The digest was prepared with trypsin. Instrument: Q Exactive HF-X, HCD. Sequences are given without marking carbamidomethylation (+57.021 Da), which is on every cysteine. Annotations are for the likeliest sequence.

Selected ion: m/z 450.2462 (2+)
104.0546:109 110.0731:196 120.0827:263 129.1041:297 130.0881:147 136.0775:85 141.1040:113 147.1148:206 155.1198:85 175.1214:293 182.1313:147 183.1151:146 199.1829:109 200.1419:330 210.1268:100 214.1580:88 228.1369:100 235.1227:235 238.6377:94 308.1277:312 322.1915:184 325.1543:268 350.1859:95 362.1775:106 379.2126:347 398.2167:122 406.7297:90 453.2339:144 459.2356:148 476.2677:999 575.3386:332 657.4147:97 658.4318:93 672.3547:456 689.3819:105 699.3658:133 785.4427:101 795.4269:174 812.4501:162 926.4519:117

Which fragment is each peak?
ion	m/z
y1	175.1214
y2	322.1915
y3	379.2126
y4	476.2677
y4++	238.6377
y5	575.3386
y6	672.3547
y7	785.4427
b2	228.1369
b3	325.1543
b2-H2O	210.1268
b3-NH3	308.1277
a2	200.1419
imm F	120.0827

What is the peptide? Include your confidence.
1) NLD[-18.0106]VPGFR, probability 90%

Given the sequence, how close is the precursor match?
Calculated m/z 450.2403 implies an error of +13.0 ppm.

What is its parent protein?
Trigger factor (tig, A0A4R9CHU2, Carnobacterium divergens), residues 38 to 45.

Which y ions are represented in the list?
y1, y2, y3, y4, y5, y6 and y7.